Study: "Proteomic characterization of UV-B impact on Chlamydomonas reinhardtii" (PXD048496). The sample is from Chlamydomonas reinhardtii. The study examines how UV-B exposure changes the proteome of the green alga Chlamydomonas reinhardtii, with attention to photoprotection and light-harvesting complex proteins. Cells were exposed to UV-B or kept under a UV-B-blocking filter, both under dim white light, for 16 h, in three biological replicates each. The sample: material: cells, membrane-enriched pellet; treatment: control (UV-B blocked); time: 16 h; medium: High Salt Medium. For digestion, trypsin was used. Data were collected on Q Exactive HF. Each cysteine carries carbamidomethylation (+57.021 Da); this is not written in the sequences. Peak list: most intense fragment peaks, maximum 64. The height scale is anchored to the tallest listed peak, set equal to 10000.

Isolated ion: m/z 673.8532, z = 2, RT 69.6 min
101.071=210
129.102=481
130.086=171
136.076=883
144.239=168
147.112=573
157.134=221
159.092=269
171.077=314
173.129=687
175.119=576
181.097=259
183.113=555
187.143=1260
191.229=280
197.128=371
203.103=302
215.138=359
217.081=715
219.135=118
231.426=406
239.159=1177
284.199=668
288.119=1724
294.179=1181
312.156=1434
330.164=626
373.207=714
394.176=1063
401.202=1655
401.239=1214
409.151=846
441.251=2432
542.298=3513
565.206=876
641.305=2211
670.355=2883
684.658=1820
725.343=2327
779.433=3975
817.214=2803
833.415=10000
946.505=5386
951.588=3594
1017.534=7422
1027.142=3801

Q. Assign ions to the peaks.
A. 147.112 y1; 294.179 y2; 441.251 y3; 542.298 y4; 670.355 y5; 833.415 y6; 946.505 y7; 1017.534 y8; 330.164 b3; 401.202 b4; 129.102 y1-18; 130.086 y1-17; 183.113 b2-18; 312.156 b3-18; 173.129 a2; 373.207 a4; 217.081 int. SE; 288.119 int. SEA; 101.071 immonium Q; 136.076 immonium Y

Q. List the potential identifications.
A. {"LSEALYQTFFK": "almost certain"}

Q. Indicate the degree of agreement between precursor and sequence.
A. Theoretical m/z = 673.8532, thus error = 0.0 ppm.